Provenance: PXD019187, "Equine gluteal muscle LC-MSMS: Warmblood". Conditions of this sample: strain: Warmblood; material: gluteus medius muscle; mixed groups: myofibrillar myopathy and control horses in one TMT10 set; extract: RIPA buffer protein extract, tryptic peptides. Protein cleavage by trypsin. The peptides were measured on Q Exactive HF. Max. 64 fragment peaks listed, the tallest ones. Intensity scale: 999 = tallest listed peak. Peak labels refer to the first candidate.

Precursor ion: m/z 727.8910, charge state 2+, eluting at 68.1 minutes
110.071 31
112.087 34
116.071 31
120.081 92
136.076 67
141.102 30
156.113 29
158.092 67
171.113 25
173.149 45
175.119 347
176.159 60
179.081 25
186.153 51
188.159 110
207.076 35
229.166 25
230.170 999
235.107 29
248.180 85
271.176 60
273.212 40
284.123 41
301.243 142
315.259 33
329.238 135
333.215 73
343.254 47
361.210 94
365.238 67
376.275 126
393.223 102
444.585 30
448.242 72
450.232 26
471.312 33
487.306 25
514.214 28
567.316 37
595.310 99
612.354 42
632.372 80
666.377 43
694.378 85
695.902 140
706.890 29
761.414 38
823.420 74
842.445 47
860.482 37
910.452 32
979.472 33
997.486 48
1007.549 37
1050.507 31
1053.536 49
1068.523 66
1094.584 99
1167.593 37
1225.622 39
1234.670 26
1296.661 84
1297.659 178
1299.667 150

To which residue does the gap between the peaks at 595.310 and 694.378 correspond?
gap=99.068; residue=valine (V); residue mass=99.068

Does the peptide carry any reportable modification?
Yes, the peptide is modified: a TMT 6/10/11-plex tag on the N-terminus.

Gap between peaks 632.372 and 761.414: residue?
The spacing comes out at 129.042. That corresponds to glutamate (E), residue mass 129.043.

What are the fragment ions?
tag ion = 230.17; y1 = 175.12; y10 = 1094.58; b3 = 595.31; b1 = 361.21; Imm-F = 120.08; b4 = 694.38; y6 = 632.37; b5 = 823.42; a1 = 333.22; b2 = 448.24; y1-NH3 = 158.09; b8 = 1068.52; y2-NH3 = 271.18; b7 = 997.49; y7 = 761.41; a3 = 567.32; y9 = 1007.55; b9 = 1167.59; y8 = 860.48; Imm-R-NH3 = 112.09; b7-H2O = 979.47; b6 = 910.45; b8-H2O = 1050.51

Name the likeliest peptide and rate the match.
[+229.1629]-MSFVESSAVLR
P(correct): 99%

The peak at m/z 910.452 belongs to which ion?
The ion observed at m/z 910.452 is b6. It represents the first 6 residues (MSFVES), charge 1+.